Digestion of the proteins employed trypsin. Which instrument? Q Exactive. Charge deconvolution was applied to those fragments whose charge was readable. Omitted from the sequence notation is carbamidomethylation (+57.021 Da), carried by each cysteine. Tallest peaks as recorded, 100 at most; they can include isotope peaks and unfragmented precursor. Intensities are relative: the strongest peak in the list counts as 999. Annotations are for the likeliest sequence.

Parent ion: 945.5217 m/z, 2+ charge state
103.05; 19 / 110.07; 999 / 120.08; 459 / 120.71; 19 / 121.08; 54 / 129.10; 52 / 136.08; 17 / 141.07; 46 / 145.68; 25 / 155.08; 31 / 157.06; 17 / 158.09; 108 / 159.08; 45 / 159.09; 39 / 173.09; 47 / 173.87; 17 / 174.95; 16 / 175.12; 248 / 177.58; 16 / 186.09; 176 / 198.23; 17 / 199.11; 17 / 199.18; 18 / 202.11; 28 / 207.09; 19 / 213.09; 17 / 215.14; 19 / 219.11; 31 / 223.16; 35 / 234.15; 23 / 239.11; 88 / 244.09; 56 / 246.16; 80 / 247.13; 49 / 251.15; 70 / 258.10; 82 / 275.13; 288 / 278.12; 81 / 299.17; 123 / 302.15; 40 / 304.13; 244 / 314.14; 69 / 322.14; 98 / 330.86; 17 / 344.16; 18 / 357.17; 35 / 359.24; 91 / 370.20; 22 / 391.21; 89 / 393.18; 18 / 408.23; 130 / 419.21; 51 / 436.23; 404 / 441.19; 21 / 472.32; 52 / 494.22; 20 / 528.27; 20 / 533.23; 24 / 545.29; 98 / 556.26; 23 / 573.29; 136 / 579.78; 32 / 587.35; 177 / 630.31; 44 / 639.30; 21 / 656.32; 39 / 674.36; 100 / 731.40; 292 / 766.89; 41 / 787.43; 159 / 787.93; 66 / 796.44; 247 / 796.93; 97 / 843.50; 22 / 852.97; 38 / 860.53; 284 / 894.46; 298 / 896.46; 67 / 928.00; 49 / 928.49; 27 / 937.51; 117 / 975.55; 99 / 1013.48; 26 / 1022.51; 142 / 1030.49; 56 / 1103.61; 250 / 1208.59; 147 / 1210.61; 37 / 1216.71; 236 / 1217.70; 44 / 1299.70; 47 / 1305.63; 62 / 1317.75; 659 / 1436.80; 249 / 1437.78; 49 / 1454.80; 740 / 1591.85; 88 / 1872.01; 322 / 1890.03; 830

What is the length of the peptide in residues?
It contains 16 residues.

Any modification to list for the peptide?
No modifications to list.

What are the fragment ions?
immonium H 110.07
precursor 1890.03
y12 1454.80
y11 1317.75
immonium F 120.08
b4 436.23
int HH 275.13
y7 860.53
y9 1103.61
y12-H2O 1436.80
y1 175.12
y13++ 796.44
y10 1216.71
b2 186.09
b7 787.43
b5 573.29
a4 408.23
b3 299.17
a2 158.09
y8 975.55
a5 545.29
y13++ isotope 796.93
y3 359.24
int HT 239.11
y13 1591.85
y2 246.16
int LH 251.15
b11 1305.63
b9 1030.49
int QD 244.09
immonium F isotope 121.08
y4 472.32
b4-NH3 419.21
int HH-CO 247.13
b6-H2O 656.32
y14++ 852.97
int LH-CO 223.16
int IQD 357.17
b10++ 579.78
b9-NH3 1013.48
b5-NH3 556.26
y7-NH3 843.50
int TI 215.14

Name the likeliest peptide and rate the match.
1. NALHHTIQDQFLLLAR	99%

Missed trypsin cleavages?
No missed sites.